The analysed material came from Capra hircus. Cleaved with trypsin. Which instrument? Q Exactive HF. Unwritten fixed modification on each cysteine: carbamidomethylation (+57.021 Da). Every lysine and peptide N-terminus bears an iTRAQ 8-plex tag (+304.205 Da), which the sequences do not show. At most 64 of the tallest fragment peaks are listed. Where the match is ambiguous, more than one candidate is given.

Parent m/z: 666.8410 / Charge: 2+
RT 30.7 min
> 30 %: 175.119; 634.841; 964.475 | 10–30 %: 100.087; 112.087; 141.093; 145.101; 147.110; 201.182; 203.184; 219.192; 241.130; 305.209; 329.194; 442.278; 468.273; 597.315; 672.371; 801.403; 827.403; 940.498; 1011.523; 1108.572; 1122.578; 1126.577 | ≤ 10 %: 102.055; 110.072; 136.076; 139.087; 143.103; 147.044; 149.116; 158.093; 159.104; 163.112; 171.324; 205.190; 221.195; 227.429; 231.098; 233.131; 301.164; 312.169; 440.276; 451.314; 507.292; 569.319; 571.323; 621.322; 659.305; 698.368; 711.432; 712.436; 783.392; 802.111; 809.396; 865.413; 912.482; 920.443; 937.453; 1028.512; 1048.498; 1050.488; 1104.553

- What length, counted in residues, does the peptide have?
  8 amino acid residues.

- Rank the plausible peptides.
  YETELAM[Oxidation]R, confident

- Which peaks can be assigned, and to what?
  175.12 y1
865.41 y7
468.27 b1
597.32 b2
698.37 b3
827.40 b4
940.50 b5
1011.52 b6
158.09 y1-17
329.19 y3-64
442.28 y4-64
571.32 y5-64
672.37 y6-64
801.40 y7-64
809.40 b4-18
440.28 a1
569.32 a2
634.84 precursor-64^2
102.06 imm(E)
112.09 imm(R-17)
136.08 imm(Y)

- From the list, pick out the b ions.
  b1, b2, b3, b4, b5 and b6.

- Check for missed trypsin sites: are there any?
  Count: 0.